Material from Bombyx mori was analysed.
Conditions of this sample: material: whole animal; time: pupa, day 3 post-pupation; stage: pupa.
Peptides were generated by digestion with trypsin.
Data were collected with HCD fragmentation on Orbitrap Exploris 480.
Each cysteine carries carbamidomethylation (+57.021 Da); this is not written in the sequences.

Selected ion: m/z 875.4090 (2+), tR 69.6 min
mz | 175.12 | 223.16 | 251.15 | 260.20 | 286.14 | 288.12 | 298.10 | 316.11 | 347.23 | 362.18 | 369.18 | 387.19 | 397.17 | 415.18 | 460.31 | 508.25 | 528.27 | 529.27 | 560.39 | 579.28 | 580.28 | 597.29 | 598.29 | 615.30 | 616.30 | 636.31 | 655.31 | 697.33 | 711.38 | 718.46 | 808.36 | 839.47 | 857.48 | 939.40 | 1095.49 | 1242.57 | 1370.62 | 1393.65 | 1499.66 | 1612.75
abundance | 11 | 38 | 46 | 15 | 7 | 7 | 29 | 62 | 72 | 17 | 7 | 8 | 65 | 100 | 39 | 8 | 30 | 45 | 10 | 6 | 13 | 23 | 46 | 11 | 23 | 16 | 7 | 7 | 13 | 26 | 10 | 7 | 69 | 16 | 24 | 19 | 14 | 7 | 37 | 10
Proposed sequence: HLEQFGVMGDSATAMR
ID confidence: 99%
PTMs: none; Monoisotopic mass: 1748.7974 Da; Error: +3.4 ppm; Bonds covered: 9 of 15; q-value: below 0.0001; Observed mass: 1748.803 Da; Stretches of unproven order: G6-V7, G9-D10, S11-M15
Assignments: b2 at 251.15, a2 at 223.16, y14 at 1499.66, y11 at 1095.49, y12 at 1242.57, b3-H2O at 362.18, y9 at 939.40, y6 at 636.31, y13 at 1370.62, y1 at 175.12, y15 at 1612.75, y8 at 808.36, b4 at 508.25